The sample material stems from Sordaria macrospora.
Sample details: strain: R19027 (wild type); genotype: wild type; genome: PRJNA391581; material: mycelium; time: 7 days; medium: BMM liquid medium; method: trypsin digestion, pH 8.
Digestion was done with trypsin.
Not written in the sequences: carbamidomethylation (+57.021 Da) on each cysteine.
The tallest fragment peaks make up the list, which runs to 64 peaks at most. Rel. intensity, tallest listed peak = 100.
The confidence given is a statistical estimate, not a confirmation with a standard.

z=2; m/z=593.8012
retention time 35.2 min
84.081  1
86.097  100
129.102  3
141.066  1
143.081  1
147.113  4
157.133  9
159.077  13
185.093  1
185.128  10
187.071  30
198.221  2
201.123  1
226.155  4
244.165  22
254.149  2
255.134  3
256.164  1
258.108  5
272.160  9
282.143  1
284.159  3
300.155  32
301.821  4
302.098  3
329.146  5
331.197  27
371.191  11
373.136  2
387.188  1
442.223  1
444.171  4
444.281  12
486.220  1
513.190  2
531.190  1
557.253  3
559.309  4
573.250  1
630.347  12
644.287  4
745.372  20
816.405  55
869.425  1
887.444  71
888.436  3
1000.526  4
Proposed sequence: DAIAADADISPK
How sure: high, 99%
Molecular formula: C50H83N13O20
Theoretical neutral mass: 1185.5877 Da
Error: +0.1 ppm
Share of listed intensity explained: 94%
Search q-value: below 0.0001
Precursor neutral mass: 1185.588 Da
Fragment ions: 86.097 = imm. L/I, 887.444 = y9, 816.405 = y8, 300.155 = b3, 187.071 = b2, 331.197 = y3, 244.165 = y2, 745.372 = y7, 159.077 = a2, 444.281 = y4, 630.347 = y6, 371.191 = b4, 185.128 = int(AI), 272.160 = a3, 157.133 = int(AI-CO), 258.108 = int(AAD), 329.146 = int(AADA), 147.113 = y1, 559.309 = y5, 1000.526 = y10, 226.155 = y2-H2O, 557.253 = b6, 302.098 = int(DAD), 129.102 = y1-H2O, 373.136 = int(ADAD), 84.081 = imm. K-NH3, 282.143 = b3-H2O, 185.093 = int(SP), 869.425 = y9-H2O, 143.081 = int(AA), 442.223 = b5, 256.164 = int(AIA), 387.188 = int(ADIS), 201.123 = int(IS)